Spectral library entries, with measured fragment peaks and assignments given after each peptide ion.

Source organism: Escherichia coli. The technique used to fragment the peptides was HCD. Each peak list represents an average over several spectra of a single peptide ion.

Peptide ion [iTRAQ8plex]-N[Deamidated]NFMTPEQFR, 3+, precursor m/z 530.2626
101.072 / 20 imm. Q; 102.055 / 25 imm. E; 103.055 / 12; 104.053 / 64 imm. M; 110.072 / 31
126.128 / 13; 127.133 / 21; 129.066 / 16; 129.139 / 34; 130.066 / 17
136.076 / 25; 141.103 / 7; 143.100 / 24; 145.101 / 20; 145.110 / 15
147.108 / 14; 149.117 / 11; 153.110 / 21; 158.081 / 16; 158.093 / 18 y1-NH3
159.092 / 20; 160.089 / 21; 162.095 / 19; 163.098 / 37; 163.111 / 12
165.118 / 13; 166.102 / 79; 175.120 / 48 y1; 199.108 / 12; 201.184 / 31
205.190 / 11; 219.195 / 27; 227.104 / 15; 230.114 / 33; 230.171 / 34
259.094 / 17; 292.690 / 13; 305.210 / 23 whole tag; 338.674 / 14 y5 2+; 376.276 / 23
418.294 / 100; 420.238 / 41 b1; 434.254 / 14; 447.314 / 19; 450.247 / 20 y3
451.316 / 25; 457.301 / 41; 490.321 / 24; 503.386 / 11; 534.280 / 59 b2
576.371 / 11; 579.289 / 19 y4; 601.352 / 11; 604.368 / 52; 618.377 / 12
653.359 / 15 a3; 661.381 / 12; 674.319 / 19; 676.344 / 58 y5; 681.351 / 34 b3
717.447 / 15; 733.364 / 17; 777.395 / 20 y6; 849.446 / 12
Confidence: 0.95

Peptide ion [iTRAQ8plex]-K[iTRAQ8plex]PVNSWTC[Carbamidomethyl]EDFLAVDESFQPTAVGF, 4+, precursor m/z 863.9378
101.072 / 11 imm. Q; 102.056 / 10 imm. E; 103.055 / 16; 130.066 / 10; 133.044 / 8 imm. C(cam)
136.076 / 8; 139.087 / 7; 141.103 / 8; 143.101 / 9; 143.119 / 14 internal AV-CO
145.101 / 13; 147.109 / 9; 157.098 / 8 internal VG; 159.093 / 10 imm. W; 166.087 / 67 y1
171.114 / 21 internal AV; 177.103 / 27; 181.098 / 36 internal PT-H2O; 199.109 / 13 internal PT; 201.184 / 21
205.192 / 8; 207.114 / 10 internal SF-CO; 215.104 / 8 internal VD; 219.194 / 27; 223.109 / 52 y2
223.202 / 8; 229.156 / 38; 235.109 / 11 internal SF; 245.078 / 16 internal ED; 252.136 / 25 internal PTA-H2O
270.147 / 25 internal PTA; 276.135 / 10 internal FQ; 305.210 / 15 whole tag; 314.100 / 12 internal DES-H2O; 332.110 / 11 internal DES
341.220 / 11; 363.168 / 8 internal SFQ; 369.215 / 14 internal PTAV; 369.259 / 62 b1 2+; 405.110 / 10 internal C[Carbamidomethyl]ED
451.319 / 18; 467.320 / 9 b3 2+; 524.343 / 10 b4 2+; 567.859 / 12 b5 2+; 591.317 / 15 y6
646.901 / 8; 652.314 / 9; 660.901 / 10 b6 2+; 711.422 / 11 b7 2+; 711.932 / 10 b7 2+ isotope
737.511 / 59 b1; 791.442 / 8 b8 2+; 823.427 / 11; 855.960 / 7 b9 2+; 856.461 / 9 b9 2+ isotope
879.957 / 7; 912.976 / 8; 913.475 / 100 b10 2+; 973.013 / 11; 987.010 / 50 b11 2+
1043.557 / 17 b12 2+; 1079.070 / 16 b13 2+; 1089.434 / 15; 1128.604 / 8 b14 2+
Confidence: 0.99